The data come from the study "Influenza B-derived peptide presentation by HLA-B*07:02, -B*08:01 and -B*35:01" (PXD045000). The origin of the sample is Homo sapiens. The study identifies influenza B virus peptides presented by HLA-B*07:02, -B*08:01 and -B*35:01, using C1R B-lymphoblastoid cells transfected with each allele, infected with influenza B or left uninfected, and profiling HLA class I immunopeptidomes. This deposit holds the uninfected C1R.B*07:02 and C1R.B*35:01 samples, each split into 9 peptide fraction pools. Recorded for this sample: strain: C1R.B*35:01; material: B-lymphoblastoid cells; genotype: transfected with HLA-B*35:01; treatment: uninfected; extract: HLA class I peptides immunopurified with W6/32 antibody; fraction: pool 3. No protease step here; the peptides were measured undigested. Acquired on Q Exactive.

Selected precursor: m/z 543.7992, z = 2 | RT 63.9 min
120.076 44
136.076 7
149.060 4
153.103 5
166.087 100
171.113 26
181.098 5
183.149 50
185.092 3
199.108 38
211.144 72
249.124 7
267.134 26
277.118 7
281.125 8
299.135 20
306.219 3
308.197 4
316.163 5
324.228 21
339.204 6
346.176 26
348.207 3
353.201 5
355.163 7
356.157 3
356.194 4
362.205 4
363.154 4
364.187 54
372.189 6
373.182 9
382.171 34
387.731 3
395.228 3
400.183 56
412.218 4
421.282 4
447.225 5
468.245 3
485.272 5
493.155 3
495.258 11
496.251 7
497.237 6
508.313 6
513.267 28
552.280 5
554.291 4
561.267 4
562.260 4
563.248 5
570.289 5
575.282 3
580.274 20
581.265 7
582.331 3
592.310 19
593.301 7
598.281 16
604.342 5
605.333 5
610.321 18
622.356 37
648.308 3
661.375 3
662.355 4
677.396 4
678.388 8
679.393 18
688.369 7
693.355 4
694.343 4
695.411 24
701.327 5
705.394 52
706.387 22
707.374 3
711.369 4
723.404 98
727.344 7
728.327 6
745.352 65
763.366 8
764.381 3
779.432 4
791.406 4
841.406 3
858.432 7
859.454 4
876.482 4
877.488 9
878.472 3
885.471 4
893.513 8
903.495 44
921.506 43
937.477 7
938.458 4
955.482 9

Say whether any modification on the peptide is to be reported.
No, none to report.

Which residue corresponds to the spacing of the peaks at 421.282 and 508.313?
Spacing 87.031 -> serine (S), residue mass 87.032.

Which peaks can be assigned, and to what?
y1 (166.09); internal TP-CO (171.11); internal TP-H2O (181.10); a2 (183.15); internal PS (185.09); internal TP (199.11); b2 (211.14); y2-H2O (249.12); y2 (267.13); internal PSN-H2O (281.13); internal PSN (299.14); b3-H2O (306.22); internal PLP (308.20); b3 (324.23); y3-H2O (346.18); y3 (364.19); internal PLPS (395.23); internal PSNT (400.18); internal LPSN (412.22); b4 (421.28); y4-H2O (447.23); internal PSNTP (497.24); b5 (508.31); y5-H2O (561.27); internal PSNTPT (598.28); b6-H2O (604.34); b6-NH3 (605.33); internal PLPSNT (610.32); b6 (622.36); a7 (695.41); b7-H2O (705.39); b7 (723.40); y7-H2O (745.35); y7 (763.37); y8-H2O (858.43); a9 (893.51); b9-H2O (903.50); b9 (921.51); y9-H2O (955.48)

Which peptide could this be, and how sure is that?
LPLPSNTPTF
Probability: 98%

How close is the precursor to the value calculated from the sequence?
The calculated m/z is 543.7951, so the error is +7.5 ppm.

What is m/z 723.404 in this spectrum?
You are looking at b7 at m/z 723.404, which corresponds to the first 7 residues (LPLPSNT), charge 1+.